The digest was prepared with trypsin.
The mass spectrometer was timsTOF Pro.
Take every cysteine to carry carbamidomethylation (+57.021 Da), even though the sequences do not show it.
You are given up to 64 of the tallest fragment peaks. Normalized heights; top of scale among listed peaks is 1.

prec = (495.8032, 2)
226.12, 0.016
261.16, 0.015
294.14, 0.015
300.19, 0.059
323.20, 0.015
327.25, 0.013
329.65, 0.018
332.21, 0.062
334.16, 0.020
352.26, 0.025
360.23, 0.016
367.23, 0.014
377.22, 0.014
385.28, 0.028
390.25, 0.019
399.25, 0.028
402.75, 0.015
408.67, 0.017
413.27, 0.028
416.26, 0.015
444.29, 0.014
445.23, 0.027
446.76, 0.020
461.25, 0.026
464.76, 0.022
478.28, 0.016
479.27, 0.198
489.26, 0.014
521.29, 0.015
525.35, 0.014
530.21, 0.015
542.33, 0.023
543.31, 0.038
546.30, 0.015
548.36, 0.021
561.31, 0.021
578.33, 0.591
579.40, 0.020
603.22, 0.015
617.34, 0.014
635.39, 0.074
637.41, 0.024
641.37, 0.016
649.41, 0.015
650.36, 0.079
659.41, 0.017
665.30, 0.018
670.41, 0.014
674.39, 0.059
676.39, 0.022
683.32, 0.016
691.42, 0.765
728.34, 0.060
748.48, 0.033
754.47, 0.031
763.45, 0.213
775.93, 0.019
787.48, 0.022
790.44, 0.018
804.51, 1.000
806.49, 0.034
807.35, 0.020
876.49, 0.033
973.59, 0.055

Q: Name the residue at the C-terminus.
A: Lysine [K].

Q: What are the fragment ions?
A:
y2+: 261.16
y4+: 479.27
y5+: 578.33
y6+: 691.42
y7+: 804.51
y7++: 402.75
b3+: 300.19
b4+: 413.27
b6+: 659.41
y4-H2O+: 461.25
y5-NH3+: 561.31
y6-NH3+: 674.39
y7-NH3+: 787.48
a4+: 385.28
internal LVF: 360.23

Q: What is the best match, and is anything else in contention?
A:
  SVLLVFANK	99%